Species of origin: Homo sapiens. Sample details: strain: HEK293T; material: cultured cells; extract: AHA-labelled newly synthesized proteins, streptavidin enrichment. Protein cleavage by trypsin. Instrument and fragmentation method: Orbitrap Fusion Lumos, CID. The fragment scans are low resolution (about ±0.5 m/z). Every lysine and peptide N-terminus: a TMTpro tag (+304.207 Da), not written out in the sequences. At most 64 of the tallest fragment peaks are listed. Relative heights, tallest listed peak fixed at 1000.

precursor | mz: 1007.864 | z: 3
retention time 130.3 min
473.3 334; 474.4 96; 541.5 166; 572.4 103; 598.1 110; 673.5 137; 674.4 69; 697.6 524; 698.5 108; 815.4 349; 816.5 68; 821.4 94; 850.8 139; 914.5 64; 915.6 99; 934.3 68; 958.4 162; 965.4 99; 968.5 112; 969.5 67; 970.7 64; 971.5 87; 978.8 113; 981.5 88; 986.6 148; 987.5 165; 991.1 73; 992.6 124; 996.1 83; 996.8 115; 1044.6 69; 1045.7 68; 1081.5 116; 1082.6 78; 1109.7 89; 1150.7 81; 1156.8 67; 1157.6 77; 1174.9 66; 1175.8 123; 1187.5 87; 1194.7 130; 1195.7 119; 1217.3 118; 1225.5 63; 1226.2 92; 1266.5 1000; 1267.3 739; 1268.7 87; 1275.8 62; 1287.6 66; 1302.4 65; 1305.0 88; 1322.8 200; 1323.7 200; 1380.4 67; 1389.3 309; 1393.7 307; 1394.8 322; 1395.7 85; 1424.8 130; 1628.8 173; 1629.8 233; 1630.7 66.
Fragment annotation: y4 473.3, y5 +V 572.4, y6 +T 673.5, y8 +EL 915.6, y9 +E 1044.6, y10 +L 1157.6, y15 1628.8, y15^2 815.4, y16^2 +A 850.8, y17^2 +Q 914.5, y18^2 +L 971.5, b5 821.4, b6 +F 968.5, b7 +L 1081.5, b7^2 541.5, b8 +L 1194.7, b8^2 598.1, b9 +Q 1322.8, b10 +A 1393.7, b10^2 697.6, b20^2 1225.5, y11-H2O 1268.7, b18-H2O^2 1109.7, b21-H2O^2 1266.5, y4 13C 474.4, y6 13C 674.4, b6 13C 969.5, b7 13C 1082.6, b8 13C 1195.7, b9 13C 1323.7, b10 13C 1394.8
Likeliest peptide: GDESQFLLQAPGSTELEELTVQVAR 99%
PTMs: only the fixed ones
Molecular formula: C125[13C]7H214N32[15N]2O46
Theoretical neutral mass: 3020.5627 Da
Backbone bonds with an ion: 12 of 24
Species: Homo sapiens
Observed mass: 3020.570 Da
Stretches of unproven order: G1-Q5, P11-E15, E18-L19, Q22-R25